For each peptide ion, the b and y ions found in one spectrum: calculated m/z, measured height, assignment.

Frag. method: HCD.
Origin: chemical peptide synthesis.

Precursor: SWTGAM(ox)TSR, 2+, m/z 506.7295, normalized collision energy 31
175.119 30 y1+
262.151 30 y2+
274.119 490 b2+
291.139 30 y5++
319.650 20 y6++
363.199 80 y3+
370.174 60 y7++
375.166 50 b3+
510.234 110 y4+
581.271 80 y5+
638.293 470 y6+
739.340 999 y7+

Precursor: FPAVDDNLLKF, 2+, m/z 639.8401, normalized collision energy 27
166.086 50 y1+
245.128 170 b2+
294.181 300 y2+
316.166 110 b3+
407.265 50 y3+
415.234 70 b4+
530.261 40 b5+
566.306 999 y10++
634.392 40 y5+
645.288 40 b6+
749.419 40 y6+
759.331 60 b7+
864.446 200 y7+
872.415 120 b8+
963.515 180 y8+
985.499 160 b9+
1034.552 360 y9+
1113.594 20 b10+
1131.604 80 y10+

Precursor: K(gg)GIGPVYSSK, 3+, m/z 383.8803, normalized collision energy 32
147.113 210 y1+
234.145 440 y2+
242.624 40 y4++
284.166 20 b5++
300.167 340 b2+
321.177 659 y3+
340.684 230 y6++
369.195 30 y7++
413.251 310 b3+
470.272 919 b4+
484.240 999 y4+
567.325 100 b5+
583.309 430 y5+
666.393 70 b6+
680.361 150 y6+
737.383 180 y7+
907.488 10 y9+

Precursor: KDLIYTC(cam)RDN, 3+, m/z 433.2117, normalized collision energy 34
133.061 856 y1+
244.129 599 b2+
333.137 86 y5++
357.213 685 b3+
404.189 171 y3+
470.297 656 b4+
564.219 913 y4+
633.361 171 b5+
665.267 999 y5+
828.331 171 y6+

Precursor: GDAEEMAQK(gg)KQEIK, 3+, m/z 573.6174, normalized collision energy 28
147.113 50 y1+
173.056 180 b2+
244.093 130 b3+
260.197 90 y2+
373.135 60 b4+
389.239 10 y3+
444.269 20 y6++
502.178 20 b5+
508.298 40 y7++
517.298 30 y4+
543.817 220 y8++
609.337 410 y9++
645.393 30 y5+
673.858 999 y10++
738.380 759 y11++
773.898 819 y12++
831.412 10 y13++
887.531 30 y6+
1015.589 20 y7+
1086.627 10 y8+

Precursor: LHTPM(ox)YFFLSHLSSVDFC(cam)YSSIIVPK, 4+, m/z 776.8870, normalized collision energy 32
147.113 170 y1+
244.166 999 y2+
251.150 529 b2+
343.234 250 y3+
352.198 400 b3+
453.713 60 b7++
456.318 90 y4+
527.247 40 b8++
569.402 50 y5+
596.286 50 b5+
656.434 170 y6+
695.834 80 b11++
743.466 380 y7+
752.376 50 b12++
795.892 50 b13++
839.408 80 b14++
888.943 80 b15++
906.529 310 y8+
946.456 539 b16++
1019.990 220 b17++
1053.486 70 b8+
1066.560 90 y9+
1100.005 110 b18++